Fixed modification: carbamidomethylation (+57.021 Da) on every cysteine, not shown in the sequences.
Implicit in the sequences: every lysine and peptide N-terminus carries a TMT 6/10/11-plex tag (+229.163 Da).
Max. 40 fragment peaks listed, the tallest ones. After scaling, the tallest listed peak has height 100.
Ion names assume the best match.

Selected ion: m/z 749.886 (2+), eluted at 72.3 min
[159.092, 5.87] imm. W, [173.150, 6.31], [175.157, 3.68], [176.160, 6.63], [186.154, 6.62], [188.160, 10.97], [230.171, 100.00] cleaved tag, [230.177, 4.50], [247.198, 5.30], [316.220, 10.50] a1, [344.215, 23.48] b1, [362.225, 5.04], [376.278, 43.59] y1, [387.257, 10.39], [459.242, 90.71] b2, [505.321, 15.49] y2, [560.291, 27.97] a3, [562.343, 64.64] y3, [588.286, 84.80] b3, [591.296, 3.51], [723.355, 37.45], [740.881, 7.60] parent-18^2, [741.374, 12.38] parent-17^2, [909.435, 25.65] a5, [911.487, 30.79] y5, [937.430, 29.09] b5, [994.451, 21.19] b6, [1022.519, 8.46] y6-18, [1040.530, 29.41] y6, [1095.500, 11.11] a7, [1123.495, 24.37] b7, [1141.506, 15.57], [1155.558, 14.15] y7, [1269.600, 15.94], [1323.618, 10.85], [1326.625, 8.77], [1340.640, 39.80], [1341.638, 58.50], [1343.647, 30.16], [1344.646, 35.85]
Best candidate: NDEYWGEK
Probability correct: 0.99
Molecular formula: C62[13C]8H101N13[15N]2O21; Monoisotopic mass: 1497.7506 Da; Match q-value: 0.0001

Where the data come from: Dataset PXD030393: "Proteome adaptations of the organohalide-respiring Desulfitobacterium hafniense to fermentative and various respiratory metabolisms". Source species: Desulfitobacterium hafniense DCB-2. Conditions of this sample: strain: DCB-2; material: cells; extract: OFF-Gel peptide fraction; fraction: 01. Proteolysis: trypsin. Measured on Orbitrap Fusion Lumos (HCD).